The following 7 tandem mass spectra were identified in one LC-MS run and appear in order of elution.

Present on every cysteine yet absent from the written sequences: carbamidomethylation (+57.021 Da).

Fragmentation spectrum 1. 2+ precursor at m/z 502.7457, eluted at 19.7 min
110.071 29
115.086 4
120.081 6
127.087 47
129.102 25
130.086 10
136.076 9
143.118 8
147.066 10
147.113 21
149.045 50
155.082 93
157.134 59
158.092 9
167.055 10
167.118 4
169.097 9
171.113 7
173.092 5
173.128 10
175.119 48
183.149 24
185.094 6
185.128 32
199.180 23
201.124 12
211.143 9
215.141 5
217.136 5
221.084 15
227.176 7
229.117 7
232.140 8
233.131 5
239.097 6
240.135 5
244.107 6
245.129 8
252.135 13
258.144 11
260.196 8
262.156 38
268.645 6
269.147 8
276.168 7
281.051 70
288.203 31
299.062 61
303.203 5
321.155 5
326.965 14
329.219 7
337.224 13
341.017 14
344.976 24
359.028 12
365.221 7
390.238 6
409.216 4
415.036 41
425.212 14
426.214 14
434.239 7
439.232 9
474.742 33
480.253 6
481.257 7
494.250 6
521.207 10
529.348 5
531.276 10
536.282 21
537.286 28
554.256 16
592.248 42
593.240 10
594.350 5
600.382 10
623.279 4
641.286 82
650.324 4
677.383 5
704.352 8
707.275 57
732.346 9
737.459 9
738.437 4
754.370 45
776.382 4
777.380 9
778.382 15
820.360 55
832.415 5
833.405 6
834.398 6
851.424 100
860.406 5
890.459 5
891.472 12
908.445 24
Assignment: ALLDACEGR
Posterior probability: 0.99
Labelled peaks: 157.134 [a_2+]; 158.092 [y_1-NH3+]; 167.118 [b_2-H2O+]; 175.119 [y_1+]; 185.128 [b_2+]; 232.140 [y_2+]; 521.207 [y_4+]; 592.248 [y_5+]; 707.275 [y_6+]; 820.360 [y_7+]

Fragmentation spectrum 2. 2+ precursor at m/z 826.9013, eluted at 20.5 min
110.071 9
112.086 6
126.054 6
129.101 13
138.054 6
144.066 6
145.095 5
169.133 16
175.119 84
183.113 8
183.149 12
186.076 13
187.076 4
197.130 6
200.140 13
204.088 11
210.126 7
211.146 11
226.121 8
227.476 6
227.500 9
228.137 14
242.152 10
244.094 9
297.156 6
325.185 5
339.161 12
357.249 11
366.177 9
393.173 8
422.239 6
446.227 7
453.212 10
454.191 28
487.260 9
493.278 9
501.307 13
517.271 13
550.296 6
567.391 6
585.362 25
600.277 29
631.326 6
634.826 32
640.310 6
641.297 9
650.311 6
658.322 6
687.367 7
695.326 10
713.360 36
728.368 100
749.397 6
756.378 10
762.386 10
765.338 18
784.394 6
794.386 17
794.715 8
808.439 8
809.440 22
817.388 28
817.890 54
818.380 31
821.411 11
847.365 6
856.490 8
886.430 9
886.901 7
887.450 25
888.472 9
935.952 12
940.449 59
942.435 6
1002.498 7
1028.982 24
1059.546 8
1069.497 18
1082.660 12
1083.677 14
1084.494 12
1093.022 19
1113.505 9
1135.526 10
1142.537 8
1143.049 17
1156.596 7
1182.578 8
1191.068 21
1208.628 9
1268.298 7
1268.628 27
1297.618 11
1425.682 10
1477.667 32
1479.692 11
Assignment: QVQDLEPDPGSPGSAR
Posterior probability: 0.99
Labelled peaks: 112.086 [imm R-NH3]; 175.119 [y_1+]; 200.140 [a_2+]; 210.126 [b_2-H2O+]; 228.137 [b_2+]; 339.161 [b_3-NH3+]; 453.212 [b_4-H2O+]; 454.191 [b_4-NH3+]; 487.260 [y_5+]; 631.326 [y_7+]; 640.310 [y_13-H2O++]; 695.326 [b_6-H2O+]; 713.360 [b_6+]; 728.368 [y_8+]; 817.890 [precursor-H2O++]; 818.380 [precursor-NH3++]; 940.449 [y_10+]; 1069.497 [y_11+]; 1182.578 [y_12+]; 1297.618 [y_13+]; 1425.682 [y_14+]

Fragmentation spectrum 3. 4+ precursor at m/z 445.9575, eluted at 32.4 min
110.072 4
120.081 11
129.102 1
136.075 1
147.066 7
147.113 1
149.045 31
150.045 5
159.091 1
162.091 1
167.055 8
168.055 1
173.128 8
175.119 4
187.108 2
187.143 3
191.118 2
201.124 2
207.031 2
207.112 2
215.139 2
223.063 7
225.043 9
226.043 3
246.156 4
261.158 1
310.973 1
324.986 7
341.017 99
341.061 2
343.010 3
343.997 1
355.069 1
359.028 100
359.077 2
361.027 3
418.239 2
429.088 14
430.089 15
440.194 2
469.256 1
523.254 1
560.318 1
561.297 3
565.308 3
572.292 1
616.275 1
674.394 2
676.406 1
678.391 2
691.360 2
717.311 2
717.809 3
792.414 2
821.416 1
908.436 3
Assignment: FSLSDGEHSSAGHFFR
Posterior probability: 0.90
Labelled peaks: 110.072 [imm H]; 120.081 [imm F]; 175.119 [y_1+]; 207.112 [a_2+]; 469.256 [y_3+]; 523.254 [y_9++]; 616.275 [y_11++]; 717.311 [y_13++]; 717.809 [y_13++ isotope]; 821.416 [y_7+]; 908.436 [y_8+]

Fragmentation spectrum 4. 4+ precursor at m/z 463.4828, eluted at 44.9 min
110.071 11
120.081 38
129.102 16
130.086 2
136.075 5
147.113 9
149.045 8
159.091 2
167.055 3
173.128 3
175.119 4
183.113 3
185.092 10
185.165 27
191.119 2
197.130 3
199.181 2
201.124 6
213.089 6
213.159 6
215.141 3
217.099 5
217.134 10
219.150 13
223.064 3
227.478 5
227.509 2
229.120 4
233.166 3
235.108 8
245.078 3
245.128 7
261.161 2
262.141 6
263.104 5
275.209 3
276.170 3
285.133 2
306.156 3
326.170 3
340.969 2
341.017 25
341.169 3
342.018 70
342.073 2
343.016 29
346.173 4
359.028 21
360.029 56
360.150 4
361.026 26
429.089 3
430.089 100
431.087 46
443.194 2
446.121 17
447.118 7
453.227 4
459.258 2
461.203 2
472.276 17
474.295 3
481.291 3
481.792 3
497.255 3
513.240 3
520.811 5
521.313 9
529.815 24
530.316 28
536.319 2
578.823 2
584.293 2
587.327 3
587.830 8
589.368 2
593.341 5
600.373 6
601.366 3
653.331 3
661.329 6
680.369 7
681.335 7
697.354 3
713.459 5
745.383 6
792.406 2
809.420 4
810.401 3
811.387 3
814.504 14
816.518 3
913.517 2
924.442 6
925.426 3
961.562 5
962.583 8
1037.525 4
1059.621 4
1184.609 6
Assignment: VFDPAHFLDESGNFKK
Posterior probability: 0.90
Labelled peaks: 110.071 [imm H]; 120.081 [imm F]; 129.102 [y_1-H2O+]; 130.086 [y_1-NH3+]; 147.113 [y_1+]; 219.150 [a_2+]; 275.209 [y_2+]; 497.255 [y_13+++]; 536.319 [y_4+]; 584.293 [y_10-NH3++]; 593.341 [y_5+]; 661.329 [y_11++]; 680.369 [y_6+]; 745.383 [y_13++]; 809.420 [y_7+]; 924.442 [y_8+]; 1037.525 [y_9+]; 1184.609 [y_10+]
Looks chimeric with: VLDPFTIKPLDK, charge 3, m/z 462.61; its peaks: 213.159 [b_2+]; 262.141 [y_2+]; 472.276 [y_4+]; 600.373 [y_5+]; 713.459 [y_6+]; 814.504 [y_7+]

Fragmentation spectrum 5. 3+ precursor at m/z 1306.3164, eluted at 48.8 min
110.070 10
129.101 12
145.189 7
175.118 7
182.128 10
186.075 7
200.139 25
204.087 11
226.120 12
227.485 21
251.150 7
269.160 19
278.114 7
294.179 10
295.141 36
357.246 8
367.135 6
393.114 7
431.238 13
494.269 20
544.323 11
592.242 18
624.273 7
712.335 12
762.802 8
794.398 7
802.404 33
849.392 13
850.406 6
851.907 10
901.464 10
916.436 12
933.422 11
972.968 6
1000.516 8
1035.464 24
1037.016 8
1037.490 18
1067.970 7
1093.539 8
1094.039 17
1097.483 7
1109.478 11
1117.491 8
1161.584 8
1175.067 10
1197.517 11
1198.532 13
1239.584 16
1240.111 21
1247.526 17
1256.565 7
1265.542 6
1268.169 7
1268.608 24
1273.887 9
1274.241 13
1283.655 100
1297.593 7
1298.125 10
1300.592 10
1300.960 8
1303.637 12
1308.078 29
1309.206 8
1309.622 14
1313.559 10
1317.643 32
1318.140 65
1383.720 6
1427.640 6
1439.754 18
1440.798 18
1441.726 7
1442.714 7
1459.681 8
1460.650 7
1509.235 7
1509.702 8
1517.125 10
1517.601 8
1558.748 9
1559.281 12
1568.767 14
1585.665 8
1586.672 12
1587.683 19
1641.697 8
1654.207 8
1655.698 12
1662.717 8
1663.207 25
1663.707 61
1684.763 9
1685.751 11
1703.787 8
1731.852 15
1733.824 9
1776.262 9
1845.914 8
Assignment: RGGSPGAEHGEPDVLKDELQLYEGVPGEVVPSGESGLR
Posterior probability: 0.90
Labelled peaks: 110.070 [imm H]; 175.118 [y_1+]; 624.273 [b_13++]; 712.335 [b_8+]; 794.398 [b_16++]; 802.404 [y_8+]; 849.392 [b_9+]; 851.907 [b_17++]; 901.464 [y_9+]; 916.436 [b_18++]; 972.968 [b_19++]; 1035.464 [b_11+]; 1037.016 [b_20++]; 1093.539 [b_21++]; 1094.039 [b_21++ isotope]; 1175.067 [b_22++]; 1239.584 [b_23++]; 1247.526 [b_13+]; 1283.655 [y_13+]; 1317.643 [b_25++]; 1318.140 [b_25++ isotope]; 1439.754 [y_15+]; 1441.726 [y_27++]; 1459.681 [b_15+]; 1568.767 [y_16+]; 1731.852 [y_17+]

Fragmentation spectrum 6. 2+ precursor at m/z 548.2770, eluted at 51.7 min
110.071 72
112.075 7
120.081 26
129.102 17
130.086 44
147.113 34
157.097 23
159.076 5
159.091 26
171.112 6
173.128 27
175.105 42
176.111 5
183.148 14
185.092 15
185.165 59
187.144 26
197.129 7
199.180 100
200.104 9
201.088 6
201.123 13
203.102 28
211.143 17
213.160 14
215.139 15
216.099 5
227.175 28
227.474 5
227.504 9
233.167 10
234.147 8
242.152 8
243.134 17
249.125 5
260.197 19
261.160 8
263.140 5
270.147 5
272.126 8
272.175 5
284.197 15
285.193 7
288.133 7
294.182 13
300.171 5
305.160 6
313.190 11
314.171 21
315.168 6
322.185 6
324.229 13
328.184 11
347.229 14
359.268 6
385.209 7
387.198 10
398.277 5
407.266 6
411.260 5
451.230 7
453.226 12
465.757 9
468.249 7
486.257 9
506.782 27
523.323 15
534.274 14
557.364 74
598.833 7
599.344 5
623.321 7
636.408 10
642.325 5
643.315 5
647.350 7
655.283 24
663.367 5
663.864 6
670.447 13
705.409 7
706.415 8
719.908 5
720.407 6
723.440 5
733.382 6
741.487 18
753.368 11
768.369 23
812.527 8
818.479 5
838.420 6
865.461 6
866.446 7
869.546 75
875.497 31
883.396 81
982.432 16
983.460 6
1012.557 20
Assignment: IVDISDMFR
Posterior probability: 0.98
Labelled peaks: 120.081 [imm F]; 185.165 [a_2+]; 213.160 [b_2+]; 305.160 [y_2-NH3+]; 322.185 [y_2+]; 328.184 [b_3+]; 453.226 [y_3+]; 655.283 [y_5+]; 768.369 [y_6+]; 883.396 [y_7+]
Looks chimeric with: LLGAALPLLSK, charge 2, m/z 548.36; its peaks: 147.113 [y_1+]; 227.175 [b_2+]; 284.197 [b_3+]; 347.229 [y_3+]; 557.364 [y_5+]; 636.408 [b_7+]; 670.447 [y_6+]; 741.487 [y_7+]; 869.546 [y_9+]

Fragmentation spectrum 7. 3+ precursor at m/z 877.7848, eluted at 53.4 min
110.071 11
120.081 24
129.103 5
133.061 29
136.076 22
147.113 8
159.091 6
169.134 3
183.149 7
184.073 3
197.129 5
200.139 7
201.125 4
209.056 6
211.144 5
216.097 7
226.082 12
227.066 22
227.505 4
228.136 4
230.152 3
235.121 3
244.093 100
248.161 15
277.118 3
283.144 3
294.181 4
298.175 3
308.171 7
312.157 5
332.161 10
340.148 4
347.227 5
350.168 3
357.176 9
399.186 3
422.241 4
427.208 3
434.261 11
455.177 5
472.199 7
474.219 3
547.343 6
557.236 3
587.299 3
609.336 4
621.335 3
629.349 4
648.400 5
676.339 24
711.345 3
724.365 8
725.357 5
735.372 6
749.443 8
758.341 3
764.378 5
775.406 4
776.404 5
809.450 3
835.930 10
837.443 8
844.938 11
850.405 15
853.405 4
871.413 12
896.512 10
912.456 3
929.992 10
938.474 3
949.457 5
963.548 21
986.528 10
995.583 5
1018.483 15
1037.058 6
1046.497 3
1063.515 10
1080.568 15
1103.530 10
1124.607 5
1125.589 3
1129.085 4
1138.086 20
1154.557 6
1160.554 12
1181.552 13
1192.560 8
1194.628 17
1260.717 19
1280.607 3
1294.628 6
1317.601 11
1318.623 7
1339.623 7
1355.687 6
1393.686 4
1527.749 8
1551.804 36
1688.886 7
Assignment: DQLDSTIGIHPVCAEVFTTLSVTK
Posterior probability: 0.99
Labelled peaks: 110.071 [imm H]; 120.081 [imm F]; 129.103 [y_1-H2O+]; 147.113 [y_1+]; 169.134 [internal PV-CO]; 197.129 [internal PV]; 201.125 [internal LS]; 216.097 [a_2+]; 226.082 [b_2-H2O+]; 227.066 [b_2-NH3+]; 230.152 [y_2-H2O+]; 235.121 [internal HP]; 244.093 [b_2+]; 248.161 [y_2+]; 308.171 [internal GIH]; 340.148 [b_3-NH3+]; 347.227 [y_3+]; 357.176 [b_3+]; 434.261 [y_4+]; 455.177 [b_4-NH3+]; 472.199 [b_4+]; 547.343 [y_5+]; 557.236 [internal PVCAE]; 648.400 [y_6+]; 749.443 [y_7+]; 776.404 [y_14++]; 835.930 [y_15-H2O++]; 844.938 [y_15++]; 896.512 [y_8+]; 929.992 [y_17++]; 986.528 [y_18++]; 995.583 [y_9+]; 1037.058 [y_19++]; 1063.515 [b_10-NH3+]; 1080.568 [y_20++]; 1124.607 [y_10+]; 1129.085 [y_21-H2O++]; 1138.086 [y_21++]; 1160.554 [b_11-NH3+]; 1194.628 [y_22++]; 1355.687 [y_12+]; 1551.804 [y_14+]; 1688.886 [y_15+]

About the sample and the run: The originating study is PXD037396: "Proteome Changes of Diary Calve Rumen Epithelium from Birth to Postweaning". Species: Bos taurus. Protein cleavage by trypsin. Mass spectrometer Q Exactive HF, fragmentation HCD.